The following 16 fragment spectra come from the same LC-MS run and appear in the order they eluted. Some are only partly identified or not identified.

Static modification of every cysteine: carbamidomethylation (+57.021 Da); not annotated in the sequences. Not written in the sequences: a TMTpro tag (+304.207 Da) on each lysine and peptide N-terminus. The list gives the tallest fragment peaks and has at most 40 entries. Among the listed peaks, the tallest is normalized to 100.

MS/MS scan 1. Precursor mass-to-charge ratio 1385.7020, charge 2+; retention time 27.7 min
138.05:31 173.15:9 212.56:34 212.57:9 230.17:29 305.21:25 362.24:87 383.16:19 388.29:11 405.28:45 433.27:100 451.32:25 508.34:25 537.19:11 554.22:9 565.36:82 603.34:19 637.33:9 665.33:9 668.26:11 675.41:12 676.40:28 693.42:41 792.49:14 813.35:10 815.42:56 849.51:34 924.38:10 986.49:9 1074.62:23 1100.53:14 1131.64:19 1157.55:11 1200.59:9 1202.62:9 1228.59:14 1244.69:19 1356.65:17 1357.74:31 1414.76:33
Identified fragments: {"433.27": "b2+", "362.24": "b1+", "565.36": "y3+", "815.42": "b6+", "405.28": "a2+", "693.42": "y4+", "849.51": "y6+", "1414.76": "y12+", "1357.74": "y11+", "676.40": "y4-NH3+", "451.32": "y1+", "508.34": "y2+", "305.21": "intact tag", "1074.62": "y8+", "1244.69": "y10+", "1131.64": "y9+", "383.16": "internal-P(ox)GPD", "603.34": "b4+", "1356.65": "b12+", "1100.53": "b9+", "1228.59": "b11+", "792.49": "y5+", "675.41": "y4-H2O+", "1157.55": "b10+", "1200.59": "a11+", "554.22": "internal-P(ox)GPDGN", "986.49": "b8+"}
Possible sequences:
* GAP(ox)GPDGNNGAQGP(ox)P(ox)GPQGVQGGK - favoured

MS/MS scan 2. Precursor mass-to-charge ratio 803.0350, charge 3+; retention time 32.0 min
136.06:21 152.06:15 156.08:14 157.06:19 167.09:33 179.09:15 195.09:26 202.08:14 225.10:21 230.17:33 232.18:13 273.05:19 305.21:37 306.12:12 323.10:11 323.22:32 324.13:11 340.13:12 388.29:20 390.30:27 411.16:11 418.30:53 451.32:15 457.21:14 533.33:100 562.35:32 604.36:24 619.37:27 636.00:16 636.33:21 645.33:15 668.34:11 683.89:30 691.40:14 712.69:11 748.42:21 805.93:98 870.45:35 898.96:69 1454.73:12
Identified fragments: {"533.33": "b2+", "805.93": "b9++", "898.96": "b11++", "418.30": "b1+", "305.21": "intact tag", "870.45": "b10++", "167.09": "internal-GH-CO", "562.35": "b5++", "683.89": "b7++", "619.37": "b6++", "390.30": "a1+", "195.09": "internal-GH", "604.36": "b3+", "748.42": "b8++", "225.10": "internal-HS", "273.05": "y2+", "691.40": "b4+", "202.08": "internal-SN", "306.12": "internal-EGH-H2O", "411.16": "internal-EGHS", "324.13": "internal-EGH"}
Possible sequences:
* IDASKNEEDEGHSNS(ph)S - uncertain
* IDASKNEEDEGHSNSS(ph) - outside chance
* IDASKNEEDEGHS(ph)NSS - outside chance
These differ only in where the modification sits.
Protein match: Heterogeneous nuclear ribonucleoprotein D0 (Hnrnpd, Q60668)

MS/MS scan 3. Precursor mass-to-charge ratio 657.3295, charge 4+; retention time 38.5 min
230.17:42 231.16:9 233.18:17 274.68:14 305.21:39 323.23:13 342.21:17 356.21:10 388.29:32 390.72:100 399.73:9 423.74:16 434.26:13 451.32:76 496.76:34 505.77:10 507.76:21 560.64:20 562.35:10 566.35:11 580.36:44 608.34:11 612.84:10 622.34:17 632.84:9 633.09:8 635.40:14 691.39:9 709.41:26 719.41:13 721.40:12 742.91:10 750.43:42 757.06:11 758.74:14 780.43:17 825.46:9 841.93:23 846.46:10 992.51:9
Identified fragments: {"390.72": "b4-H3PO4++", "451.32": "y1+", "750.43": "y4+", "305.21": "intact tag", "496.76": "b6-H3PO4++", "780.43": "b4-H3PO4+", "274.68": "b2++", "719.41": "y8-H3PO4++", "566.35": "y2+", "562.35": "internal-KE", "356.21": "b3++", "825.46": "y10-H3PO4++", "231.16": "b1++", "992.51": "b6-H3PO4+"}
Possible sequences:
* RSYS(ph)PDGKES(ph)PSDK via the M+1 peak - probable
Theoretical neutral mass: 2624.2706 Da

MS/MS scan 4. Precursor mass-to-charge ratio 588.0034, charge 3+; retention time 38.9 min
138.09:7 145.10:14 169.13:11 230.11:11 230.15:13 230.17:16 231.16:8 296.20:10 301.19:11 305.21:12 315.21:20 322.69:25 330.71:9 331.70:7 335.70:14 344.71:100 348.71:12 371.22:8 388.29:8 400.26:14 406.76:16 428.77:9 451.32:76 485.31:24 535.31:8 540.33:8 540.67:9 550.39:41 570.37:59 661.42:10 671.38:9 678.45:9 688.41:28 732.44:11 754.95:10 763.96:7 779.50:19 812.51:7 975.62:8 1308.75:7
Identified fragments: {"344.71": "b4-H3PO4++", "451.32": "y1+", "550.39": "y2+", "688.41": "b4-H3PO4+", "779.50": "y4+", "305.21": "intact tag", "230.11": "internal-TQ", "301.19": "b3-H2O++", "661.42": "y3-NH3+", "678.45": "y3+", "231.16": "b1++", "975.62": "y6+"}
Possible sequences:
* RGTS(ph)PVTQVK via the M+1 peak - outside chance
* RGT(ph)SPVTQVK via the M+1 peak - outside chance
These differ only in where the modification sits.

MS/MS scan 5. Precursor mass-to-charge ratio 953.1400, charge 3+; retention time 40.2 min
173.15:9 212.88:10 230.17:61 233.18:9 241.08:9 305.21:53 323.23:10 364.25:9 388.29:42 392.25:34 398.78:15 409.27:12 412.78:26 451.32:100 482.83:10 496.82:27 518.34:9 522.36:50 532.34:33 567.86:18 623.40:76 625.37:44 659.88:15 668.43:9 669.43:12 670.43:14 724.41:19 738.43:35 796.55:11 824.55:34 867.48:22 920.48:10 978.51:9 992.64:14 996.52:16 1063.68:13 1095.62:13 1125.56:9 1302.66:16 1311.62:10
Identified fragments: {"451.32": "y1+", "623.40": "y3+", "305.21": "intact tag", "522.36": "y2+", "625.37": "b7++", "738.43": "y4+", "824.55": "b2+", "392.25": "b1+", "532.34": "b5++", "496.82": "b4++", "412.78": "b2++", "867.48": "y5+", "724.41": "b9-H3PO4++", "567.86": "b6++", "996.52": "y6+", "659.88": "b8-H3PO4++", "992.64": "b4+", "1063.68": "b5+", "796.55": "a2+", "1311.62": "y9+", "364.25": "a1+", "1125.56": "y7+", "978.51": "y6-H2O+"}
Possible sequences:
* SKPAAADS(ph)EGEEEEDTAK via the M+1 peak - secure
Theoretical neutral mass: 2855.3895 Da
Protein match: ATP-binding cassette sub-family F member 1 (Abcf1, Q5RL55)

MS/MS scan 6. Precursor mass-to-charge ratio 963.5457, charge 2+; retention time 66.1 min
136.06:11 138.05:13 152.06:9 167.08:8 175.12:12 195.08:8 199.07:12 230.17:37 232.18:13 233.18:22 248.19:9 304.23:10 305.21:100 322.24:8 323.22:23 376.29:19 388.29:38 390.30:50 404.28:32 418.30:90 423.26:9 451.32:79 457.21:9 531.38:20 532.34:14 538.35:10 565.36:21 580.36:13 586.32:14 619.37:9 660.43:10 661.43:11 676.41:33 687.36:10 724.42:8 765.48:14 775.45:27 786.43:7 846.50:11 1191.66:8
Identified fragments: nothing assigned
Possible sequences: not identified

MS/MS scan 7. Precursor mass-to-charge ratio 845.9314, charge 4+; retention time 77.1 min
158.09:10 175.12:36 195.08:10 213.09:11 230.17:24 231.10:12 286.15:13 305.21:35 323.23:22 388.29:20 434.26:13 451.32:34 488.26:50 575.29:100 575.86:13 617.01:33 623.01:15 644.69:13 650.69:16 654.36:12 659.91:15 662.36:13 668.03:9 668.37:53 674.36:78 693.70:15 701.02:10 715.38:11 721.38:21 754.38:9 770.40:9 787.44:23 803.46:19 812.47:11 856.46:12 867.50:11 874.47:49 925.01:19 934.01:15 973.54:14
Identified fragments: {"575.29": "y5+", "674.36": "y6+", "488.26": "y4+", "874.47": "y8+", "175.12": "y1+", "305.21": "intact tag", "787.44": "y7+", "803.46": "b9-H3PO4++", "925.01": "b11-H3PO4++", "659.91": "b6-H3PO4++", "973.54": "y9+", "575.86": "b4++", "286.15": "y2-NH3+", "231.10": "internal-TE", "856.46": "y8-H2O+", "213.09": "internal-TE-H2O", "867.50": "b10-H3PO4++", "158.09": "y1-NH3+"}
Possible sequences:
* KRQEVS(ph)GTEQDTETEVSLVSGQQR via the M+1 peak - probable
* KRQEVSGT(ph)EQDTETEVSLVSGQQR via the M+1 peak - outside chance
These differ only in where the modification sits.
Theoretical neutral mass: 3378.6914 Da
Protein match: Ankyrin-1 (Ank1, Q02357)

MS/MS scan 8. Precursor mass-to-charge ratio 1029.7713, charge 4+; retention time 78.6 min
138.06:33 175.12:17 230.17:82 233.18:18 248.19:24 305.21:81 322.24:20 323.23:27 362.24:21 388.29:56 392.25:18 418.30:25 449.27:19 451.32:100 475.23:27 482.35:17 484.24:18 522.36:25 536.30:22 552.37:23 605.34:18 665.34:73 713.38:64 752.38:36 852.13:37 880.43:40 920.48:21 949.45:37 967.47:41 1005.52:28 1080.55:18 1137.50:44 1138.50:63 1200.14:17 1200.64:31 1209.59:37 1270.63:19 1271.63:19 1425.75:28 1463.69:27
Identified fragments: {"451.32": "y1+", "305.21": "intact tag", "665.34": "b4+", "713.38": "y10++", "967.47": "b7+", "880.43": "b6+", "852.13": "y17+++", "1209.59": "b9+", "949.45": "b7-H2O+", "752.38": "b5+", "1425.75": "y10+", "1463.69": "b12-H3PO4+", "522.36": "y2+", "536.30": "b3+", "362.24": "b1+", "449.27": "b2+", "1080.55": "b8+", "605.34": "y8++"}
Possible sequences:
* GSSESQSLENAS(ph)PEILKEDSESSREEVAK via the M+1 peak - secure
Theoretical neutral mass: 4114.0413 Da
Protein match: Remodeling and spacing factor 1 (Rsf1, E9PWW9)

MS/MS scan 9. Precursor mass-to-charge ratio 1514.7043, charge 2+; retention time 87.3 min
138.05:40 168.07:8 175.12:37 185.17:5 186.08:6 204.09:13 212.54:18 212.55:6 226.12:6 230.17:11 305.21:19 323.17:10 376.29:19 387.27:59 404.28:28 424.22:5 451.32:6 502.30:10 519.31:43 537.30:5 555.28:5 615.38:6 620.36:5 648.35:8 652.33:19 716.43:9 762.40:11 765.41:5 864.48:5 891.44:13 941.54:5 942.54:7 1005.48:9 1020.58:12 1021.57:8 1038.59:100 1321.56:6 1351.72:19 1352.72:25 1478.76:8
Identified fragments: {"1038.59": "y9+", "387.27": "y3+", "519.31": "b2+", "175.12": "y1+", "404.28": "b1+", "1352.72": "y12+ M+1", "1351.72": "y12+", "652.33": "internal-PPQTLD", "376.29": "a1+", "305.21": "intact tag", "891.44": "b5+", "1020.58": "y9-H2O+", "762.40": "b4+", "502.30": "y4+", "323.17": "internal-PPQ", "1005.48": "b6+", "716.43": "y6+", "648.35": "b3+", "1021.57": "y9-NH3+", "942.54": "y8+ M+1", "615.38": "y5+", "226.12": "internal-PQ", "1321.56": "b9-H2O+", "537.30": "internal-PPQTL", "941.54": "y8+", "424.22": "internal-PPQT", "555.28": "internal-PQTLD", "620.36": "a3+"}
Possible sequences:
* VDENENCSSLGS(ph)PSEPPQTLDLVR via the M+1 peak - uncertain
* VDENENCS(ph)SLGSPSEPPQTLDLVR via the M+1 peak - outside chance
* VDENENCSS(ph)LGSPSEPPQTLDLVR via the M+1 peak - outside chance
These differ only in where the modification sits.
Protein match: Regulation of nuclear pre-mRNA domain-containing protein 1A (Rprd1a, Q8VDS4)

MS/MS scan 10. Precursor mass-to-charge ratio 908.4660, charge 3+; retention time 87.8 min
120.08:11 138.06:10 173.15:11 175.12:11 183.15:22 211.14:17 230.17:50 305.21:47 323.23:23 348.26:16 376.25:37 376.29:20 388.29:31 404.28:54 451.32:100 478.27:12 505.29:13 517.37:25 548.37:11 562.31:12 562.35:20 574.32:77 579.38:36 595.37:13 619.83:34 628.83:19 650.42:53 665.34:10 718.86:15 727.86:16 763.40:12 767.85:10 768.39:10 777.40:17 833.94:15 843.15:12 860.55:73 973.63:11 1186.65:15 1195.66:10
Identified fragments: {"451.32": "y1+", "574.32": "b3-H3PO4+", "860.55": "y5+", "650.42": "y3+", "305.21": "intact tag", "376.25": "b1+", "579.38": "y2+", "183.15": "internal-LP-CO", "562.35": "y2-NH3+", "628.83": "b10-H3PO4++", "211.14": "internal-LP", "777.40": "y11-NH3++", "348.26": "a1+", "505.29": "b2+", "478.27": "b7-H3PO4++", "973.63": "y6+"}
Possible sequences:
* AES(ph)PAGRVSDES(ph)VLPLAQK via the M+1 peak - probable
* AES(ph)PAGRVS(ph)DESVLPLAQK via the M+1 peak - outside chance
These differ only in where the modification sits.
Theoretical neutral mass: 2721.3637 Da
Protein match: Apoptotic chromatin condensation inducer in the nucleus (Acin1, Q9JIX8)

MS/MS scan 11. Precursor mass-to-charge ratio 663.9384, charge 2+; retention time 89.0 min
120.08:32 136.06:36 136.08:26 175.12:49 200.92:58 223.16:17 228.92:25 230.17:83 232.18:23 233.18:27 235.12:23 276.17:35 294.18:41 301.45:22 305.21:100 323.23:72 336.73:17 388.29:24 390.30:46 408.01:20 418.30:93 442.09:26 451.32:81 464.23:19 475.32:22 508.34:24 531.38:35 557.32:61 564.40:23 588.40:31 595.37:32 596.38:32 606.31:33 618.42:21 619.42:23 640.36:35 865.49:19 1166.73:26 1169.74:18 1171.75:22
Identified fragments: {"305.21": "intact tag", "418.30": "b1+", "451.32": "y1+", "390.30": "a1+", "531.38": "b2+", "596.38": "y3+ M+1", "595.37": "y3+", "508.34": "y2+"}
Possible sequences:
* LLLSSGK via the M+1 peak - probable
Theoretical neutral mass: 1324.8575 Da
Protein match: Probable inactive 1-aminocyclopropane-1-carboxylate synthase-like protein 2 (Accsl, Q3UX83)

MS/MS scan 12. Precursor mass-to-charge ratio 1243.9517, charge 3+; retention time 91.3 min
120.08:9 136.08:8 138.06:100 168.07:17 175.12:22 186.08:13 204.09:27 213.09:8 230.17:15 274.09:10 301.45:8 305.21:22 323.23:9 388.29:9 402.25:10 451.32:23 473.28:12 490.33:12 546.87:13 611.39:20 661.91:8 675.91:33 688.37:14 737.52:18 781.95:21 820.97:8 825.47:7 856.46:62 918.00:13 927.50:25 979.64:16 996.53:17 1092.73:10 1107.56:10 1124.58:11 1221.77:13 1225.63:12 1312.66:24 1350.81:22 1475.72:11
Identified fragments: {"856.46": "y8+", "675.91": "b6++", "927.50": "y9+", "1312.66": "y13-H3PO4+", "1350.81": "b6+", "305.21": "intact tag", "175.12": "y1+", "781.95": "b8++", "611.39": "b5++", "737.52": "b1+", "996.53": "y10-H3PO4+", "979.64": "b3+", "688.37": "y6+", "1221.77": "b5+", "918.00": "b11++", "546.87": "b4++", "490.33": "b3++", "1225.63": "y12-H3PO4+", "473.28": "y4+", "1475.72": "y14-H3PO4+", "1124.58": "y11-H3PO4+", "1092.73": "b4+", "402.25": "y3+", "120.08": "imm. F", "136.08": "imm. Y", "213.09": "internal-PD", "825.47": "b9++"}
Possible sequences:
* KLELEEPDSANSSFYSTQS(ph)APASQANLR via the M+1 peak - secure
Theoretical neutral mass: 3727.8228 Da
Protein match: Nuclear mitotic apparatus protein 1 (Numa1, E9Q7G0)

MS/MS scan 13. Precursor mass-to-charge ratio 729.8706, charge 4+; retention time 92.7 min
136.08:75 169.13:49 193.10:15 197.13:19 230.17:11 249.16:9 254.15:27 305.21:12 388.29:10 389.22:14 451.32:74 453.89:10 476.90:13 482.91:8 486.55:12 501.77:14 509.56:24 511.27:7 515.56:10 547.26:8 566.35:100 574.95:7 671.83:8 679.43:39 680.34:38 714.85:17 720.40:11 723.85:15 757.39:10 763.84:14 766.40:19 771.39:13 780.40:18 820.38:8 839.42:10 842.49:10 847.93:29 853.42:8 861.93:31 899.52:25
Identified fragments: {"566.35": "y2+", "136.08": "imm. Y", "451.32": "y1+", "169.13": "internal-PV-CO", "679.43": "y3+", "680.34": "b11-H3PO4++", "861.93": "b14-H3PO4++", "254.15": "internal-PVG", "899.52": "y5+", "197.13": "internal-PV", "780.40": "b13-H3PO4++", "723.85": "b12-H3PO4++", "501.77": "b7-H3PO4++", "763.84": "b12-H2O++", "486.55": "b11+++", "305.21": "intact tag", "720.40": "b4+", "515.56": "b12+++", "842.49": "y4+", "820.38": "b13-H2O++"}
Possible sequences:
* GRSDRGS(ph)GQGDSLYPVGYLDK via the M+1 peak - probable
Theoretical neutral mass: 2914.4471 Da
Protein match: ER membrane protein complex subunit 4 (Emc4, Q9CZX9)

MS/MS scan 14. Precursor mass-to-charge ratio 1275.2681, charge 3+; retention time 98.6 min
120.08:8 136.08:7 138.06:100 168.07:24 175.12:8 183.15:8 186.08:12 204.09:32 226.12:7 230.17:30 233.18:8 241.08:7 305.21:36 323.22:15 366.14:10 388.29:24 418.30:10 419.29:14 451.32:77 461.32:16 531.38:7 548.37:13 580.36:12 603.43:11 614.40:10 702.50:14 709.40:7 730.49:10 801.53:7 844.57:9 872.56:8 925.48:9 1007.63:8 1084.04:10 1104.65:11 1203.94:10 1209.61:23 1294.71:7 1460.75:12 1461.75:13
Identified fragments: {"451.32": "y1+", "305.21": "intact tag", "461.32": "b1+", "702.50": "a4+", "580.36": "y2+", "603.43": "a3+", "1104.65": "b8-H3PO4+", "614.40": "b3-NH3+", "730.49": "b4+", "844.57": "a6+", "925.48": "y5+", "872.56": "b6+", "136.08": "imm. Y", "709.40": "y3+", "801.53": "b5+"}
Possible sequences:
* RGLVAAYS(ph)GDS(ph)DNEEELVERLESEEEK via the M+2 peak - uncertain
* RGLVAAYSGDS(ph)DNEEELVERLES(ph)EEEK via the M+2 peak - outside chance
These differ only in where the modification sits.

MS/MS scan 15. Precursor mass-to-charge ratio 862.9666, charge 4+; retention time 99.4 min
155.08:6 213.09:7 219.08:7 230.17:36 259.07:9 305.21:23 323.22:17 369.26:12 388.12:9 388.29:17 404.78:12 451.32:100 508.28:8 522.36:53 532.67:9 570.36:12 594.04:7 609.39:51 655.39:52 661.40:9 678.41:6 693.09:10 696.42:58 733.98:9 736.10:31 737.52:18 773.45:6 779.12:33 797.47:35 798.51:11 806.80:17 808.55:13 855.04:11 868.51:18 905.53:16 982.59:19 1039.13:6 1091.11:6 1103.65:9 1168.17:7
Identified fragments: {"451.32": "y1+", "696.42": "y4+", "522.36": "y2+", "609.39": "y3+", "797.47": "y5+", "305.21": "intact tag", "982.59": "b10-H3PO4++", "737.52": "b1+", "868.51": "y6+", "808.55": "b2+", "369.26": "b1++", "570.36": "b7+++", "404.78": "b2++", "798.51": "b6++", "855.04": "b7++", "532.67": "b6+++", "1103.65": "b12-H3PO4++", "733.98": "b5++", "594.04": "b8+++", "219.08": "internal-M(ox)A", "1168.17": "b13-H3PO4++", "678.41": "y4-H2O+", "1039.13": "b11-H3PO4++"}
Possible sequences:
* KAPKEELAS(ph)DLEEM(ox)ATSSAK via the M+1 peak - secure
Theoretical neutral mass: 3446.8362 Da
Protein match: Nucleolar protein 56 (Nop56, Q9D6Z1)

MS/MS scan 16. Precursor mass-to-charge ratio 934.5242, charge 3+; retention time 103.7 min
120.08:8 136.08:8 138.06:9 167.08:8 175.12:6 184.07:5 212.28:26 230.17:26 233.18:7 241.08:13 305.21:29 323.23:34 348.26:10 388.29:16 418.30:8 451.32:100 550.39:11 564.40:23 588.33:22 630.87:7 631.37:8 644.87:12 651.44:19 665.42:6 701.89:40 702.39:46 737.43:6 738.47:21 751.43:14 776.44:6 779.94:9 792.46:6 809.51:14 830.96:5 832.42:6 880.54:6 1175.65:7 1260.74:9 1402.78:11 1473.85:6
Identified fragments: {"451.32": "y1+", "702.39": "b9++ M+1", "701.89": "b9++", "305.21": "intact tag", "564.40": "y2+", "588.33": "b7++", "738.47": "y4+", "651.44": "y3+", "751.43": "b10++", "809.51": "y5+", "644.87": "b8++", "1402.78": "b9+", "779.94": "b11++", "1175.65": "b7+", "880.54": "y6+", "776.44": "b3+"}
Possible sequences:
* WRELATNLNVGTSSSAASSLK via the M+1 peak - secure
Theoretical neutral mass: 2799.5376 Da

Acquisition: The sample was obtained from Mus musculus. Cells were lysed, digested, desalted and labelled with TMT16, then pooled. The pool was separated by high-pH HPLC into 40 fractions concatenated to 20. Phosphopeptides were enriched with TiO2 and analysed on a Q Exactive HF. Conditions of this sample: run type: fraction series; material: leukemia cells from xenograft; health: CRLF2-rearranged Ph-like B-cell acute lymphoblastic leukemia; treatment: ruxolitinib in vivo; extract: TiO2 phosphopeptide enrichment; mixed channels: ruxolitinib 0, 3, 7, 28, 56 days in two xenograft models; fraction: 20. The proteins had been digested by trypsin. Fragmentation: HCD; instrument: Q Exactive HF.